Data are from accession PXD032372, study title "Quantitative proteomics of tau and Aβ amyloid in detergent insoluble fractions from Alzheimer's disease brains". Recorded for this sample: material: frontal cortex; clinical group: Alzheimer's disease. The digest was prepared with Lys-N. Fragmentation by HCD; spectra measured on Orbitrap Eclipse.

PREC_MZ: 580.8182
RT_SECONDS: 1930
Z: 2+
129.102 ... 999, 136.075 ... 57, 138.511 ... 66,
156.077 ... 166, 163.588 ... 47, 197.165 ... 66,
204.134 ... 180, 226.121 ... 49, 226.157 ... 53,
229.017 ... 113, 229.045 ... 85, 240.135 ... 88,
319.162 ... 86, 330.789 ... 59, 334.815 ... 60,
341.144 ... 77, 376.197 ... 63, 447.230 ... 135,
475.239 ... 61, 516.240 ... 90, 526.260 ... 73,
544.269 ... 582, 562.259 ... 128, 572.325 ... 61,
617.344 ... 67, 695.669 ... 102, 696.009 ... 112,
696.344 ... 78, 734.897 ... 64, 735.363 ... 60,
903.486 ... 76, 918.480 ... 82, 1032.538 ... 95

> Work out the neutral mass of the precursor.
1159.622 Da, obtained as 2 × (m/z − 1.00728).

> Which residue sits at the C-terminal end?
K, that is, lysine.

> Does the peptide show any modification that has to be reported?
The answer is no.

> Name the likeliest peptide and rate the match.
KEVFIPQDGK
Probability: 0.99

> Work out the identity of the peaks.
129.102 → y(1)-H2O
204.134 → y(2)
240.135 → b(2)-H2O
319.162 → y(3)
341.144 → int(PQD)
526.260 → y(5)-H2O
544.269 → y(5)
903.486 → y(8)
1032.538 → y(9)

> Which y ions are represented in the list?
y2, y3, y5, y8 and y9.